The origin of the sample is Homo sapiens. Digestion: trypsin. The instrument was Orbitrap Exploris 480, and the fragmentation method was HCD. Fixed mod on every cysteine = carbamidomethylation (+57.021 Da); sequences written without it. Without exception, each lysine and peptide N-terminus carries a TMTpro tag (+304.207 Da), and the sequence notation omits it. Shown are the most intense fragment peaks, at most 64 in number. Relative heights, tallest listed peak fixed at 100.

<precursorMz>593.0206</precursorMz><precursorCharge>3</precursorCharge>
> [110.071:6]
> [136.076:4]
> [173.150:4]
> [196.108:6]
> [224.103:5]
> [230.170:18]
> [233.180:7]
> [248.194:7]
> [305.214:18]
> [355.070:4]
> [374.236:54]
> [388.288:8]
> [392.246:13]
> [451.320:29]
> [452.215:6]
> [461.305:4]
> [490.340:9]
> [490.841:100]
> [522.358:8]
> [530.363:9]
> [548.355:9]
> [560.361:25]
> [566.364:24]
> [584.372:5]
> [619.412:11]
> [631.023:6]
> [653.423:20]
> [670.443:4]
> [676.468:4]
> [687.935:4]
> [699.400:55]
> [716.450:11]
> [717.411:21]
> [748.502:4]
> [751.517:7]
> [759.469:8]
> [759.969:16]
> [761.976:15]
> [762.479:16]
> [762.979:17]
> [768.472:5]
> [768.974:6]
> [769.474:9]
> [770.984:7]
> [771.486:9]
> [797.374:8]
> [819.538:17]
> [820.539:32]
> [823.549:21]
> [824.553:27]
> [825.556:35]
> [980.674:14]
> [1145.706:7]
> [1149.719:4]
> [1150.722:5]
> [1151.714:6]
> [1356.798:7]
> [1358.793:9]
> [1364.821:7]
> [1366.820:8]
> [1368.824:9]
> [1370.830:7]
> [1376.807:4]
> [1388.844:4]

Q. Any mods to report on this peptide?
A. Yes. Modification(s): phosphorylation on S1.

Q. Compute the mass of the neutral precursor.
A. It is 1776.040 Da, since (m/z − 1.00728) × 3 gives that value.

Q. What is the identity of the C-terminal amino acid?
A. K = lysine.

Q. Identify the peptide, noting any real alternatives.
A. S(ph)PLDPKK
Estimated confidence: confident, 98%

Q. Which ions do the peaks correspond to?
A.
ion	m/z
intact tag	305.214
y1	451.320
y3++	490.841
y4++	548.355
prec-H3PO4+++	560.361
b3-H3PO4	584.372
y6++	653.423
b4-H3PO4	699.400
b4	797.374
y3	980.674

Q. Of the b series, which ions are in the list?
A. b4.

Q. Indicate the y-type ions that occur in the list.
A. y1, y3, y4 and y6.

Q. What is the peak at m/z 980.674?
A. The ion observed at m/z 980.674 is y3. It represents the last 3 residues (PKK), charge 1+.